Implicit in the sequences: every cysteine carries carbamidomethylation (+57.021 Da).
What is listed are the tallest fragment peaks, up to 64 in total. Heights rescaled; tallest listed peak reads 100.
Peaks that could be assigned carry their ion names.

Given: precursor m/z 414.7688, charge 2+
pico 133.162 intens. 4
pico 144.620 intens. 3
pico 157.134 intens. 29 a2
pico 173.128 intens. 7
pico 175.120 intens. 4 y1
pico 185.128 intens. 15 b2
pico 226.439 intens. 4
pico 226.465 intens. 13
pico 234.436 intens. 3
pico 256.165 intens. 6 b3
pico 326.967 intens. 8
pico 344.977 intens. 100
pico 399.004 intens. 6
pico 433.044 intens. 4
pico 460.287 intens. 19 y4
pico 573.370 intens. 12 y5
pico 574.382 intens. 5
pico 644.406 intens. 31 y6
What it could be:
1. ALAILTAR, 0.95
PTMs: none; Theoretical neutral mass: 827.5229 Da; Share of listed intensity explained: 43%; Cleavages seen: 4 of 7; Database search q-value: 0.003

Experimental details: Recorded for this sample: organism: Mycobacterium smegmatis; material: cell lysate immunoprecipitate; treatment: anti-FLAG pull-down; time: 12 h growth. The proteins had been digested by trypsin. The fragmentation method was HCD, and the measurements were made on orbitrap.